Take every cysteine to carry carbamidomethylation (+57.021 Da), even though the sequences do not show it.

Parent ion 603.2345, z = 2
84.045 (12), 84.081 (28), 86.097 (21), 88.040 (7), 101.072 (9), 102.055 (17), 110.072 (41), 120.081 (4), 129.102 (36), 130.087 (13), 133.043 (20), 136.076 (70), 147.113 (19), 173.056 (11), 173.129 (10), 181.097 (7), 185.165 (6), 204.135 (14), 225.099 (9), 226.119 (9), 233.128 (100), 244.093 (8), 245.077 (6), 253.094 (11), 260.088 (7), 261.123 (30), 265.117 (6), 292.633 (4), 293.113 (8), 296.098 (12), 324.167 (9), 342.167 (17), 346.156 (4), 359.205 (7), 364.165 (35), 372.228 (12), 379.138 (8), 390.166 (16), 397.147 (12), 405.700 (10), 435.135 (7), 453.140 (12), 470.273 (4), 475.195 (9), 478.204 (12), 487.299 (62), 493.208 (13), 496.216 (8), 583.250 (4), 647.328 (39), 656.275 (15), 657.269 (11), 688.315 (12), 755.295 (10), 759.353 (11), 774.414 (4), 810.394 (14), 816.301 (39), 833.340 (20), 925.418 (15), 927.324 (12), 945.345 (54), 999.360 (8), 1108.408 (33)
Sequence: PYECYECGK [0.80]; PYQ[Deamidated]CYECGK [0.10]
More than one peptide fits the precursor and some of the fragments.
Observed mass: 1204.454 Da
Annotation for the first candidate: {"y1": 147.11, "y2": 204.14, "y3": 364.17, "y4": 493.21, "y5": 656.28, "y6": 816.30, "y7": 945.35, "y8": 1108.41, "b2": 261.12, "b3": 390.17, "y1-H2O": 129.10, "y1-NH3": 130.09, "y3-H2O": 346.16, "y4-H2O": 475.20, "a2": 233.13, "internal YE-CO": 265.12, "internal YE": 293.11, "imm. E-H2O": 84.05, "imm. K-NH3": 84.08, "imm. E": 102.06, "imm. C(cam)": 133.04, "imm. Y": 136.08}

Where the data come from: The sample material stems from Homo sapiens. For digestion, trypsin was used. Fragmentation | HCD.